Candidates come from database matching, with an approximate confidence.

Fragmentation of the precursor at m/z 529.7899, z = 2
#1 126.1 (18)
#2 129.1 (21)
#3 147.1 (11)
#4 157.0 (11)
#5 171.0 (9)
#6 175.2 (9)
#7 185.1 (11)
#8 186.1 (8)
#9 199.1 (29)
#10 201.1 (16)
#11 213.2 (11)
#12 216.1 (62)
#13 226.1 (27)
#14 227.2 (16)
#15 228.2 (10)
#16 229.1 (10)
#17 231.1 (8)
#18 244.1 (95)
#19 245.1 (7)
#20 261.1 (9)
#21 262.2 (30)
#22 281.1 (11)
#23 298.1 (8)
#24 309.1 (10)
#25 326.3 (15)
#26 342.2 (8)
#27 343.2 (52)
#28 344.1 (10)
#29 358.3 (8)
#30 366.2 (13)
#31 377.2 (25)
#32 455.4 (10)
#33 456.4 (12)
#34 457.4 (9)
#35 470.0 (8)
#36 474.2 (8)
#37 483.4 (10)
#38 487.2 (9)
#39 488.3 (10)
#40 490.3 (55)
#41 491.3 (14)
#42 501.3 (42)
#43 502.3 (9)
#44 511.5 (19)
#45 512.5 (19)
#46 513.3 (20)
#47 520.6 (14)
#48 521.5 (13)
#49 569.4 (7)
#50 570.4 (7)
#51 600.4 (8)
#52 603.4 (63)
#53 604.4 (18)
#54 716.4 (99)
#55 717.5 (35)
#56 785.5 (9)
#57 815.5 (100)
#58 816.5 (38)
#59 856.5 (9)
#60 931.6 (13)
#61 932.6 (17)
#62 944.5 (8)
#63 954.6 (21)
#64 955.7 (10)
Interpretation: NEVLLLDDK
P(correct): 0.99
Molecular formula: C46H79N11O17
Calculated monoisotopic mass: 1057.5655 Da
Bonds covered: 8 of 8
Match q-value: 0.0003
Source protein: FG-GAP repeat protein (DVU_3190, Q725K4)
Protein positions: 223-231
Peak assignments:
  129.1 y1-H2O+
  147.1 y1+
  216.1 a2+
  226.1 b2-H2O+
  244.1 b2+
  262.2 y2+
  326.3 b3-NH3+
  343.2 b3+
  377.2 y3+
  456.4 b4+
  490.3 y4+
  491.3 y4+ isotope
  569.4 b5+
  603.4 y5+
  604.4 y5+ isotope
  716.4 y6+
  717.5 y6+ isotope
  815.5 y7+
  816.5 y7+ isotope
  944.5 y8+

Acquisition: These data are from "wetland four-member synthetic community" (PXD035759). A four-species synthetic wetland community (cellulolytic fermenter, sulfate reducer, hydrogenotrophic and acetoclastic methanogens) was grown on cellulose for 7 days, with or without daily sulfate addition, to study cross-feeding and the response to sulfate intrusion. Recorded for this sample: organism: Ruminiclostridium cellulolyticum + Desulfovibrio vulgaris + Methanospirillum hungatei + Methanosaeta concilii; strain: H10 + Hildenborough + JF-1 + GP6; material: cells (quad-culture cell pellet); medium: modified VM medium with 10 g/L cellulose. enzyme=trypsin. The peptide ions were fragmented by HCD; the mass spectrometer was LTQ Orbitrap Elite. Fragment masses are of low resolution, good to about 0.5 m/z.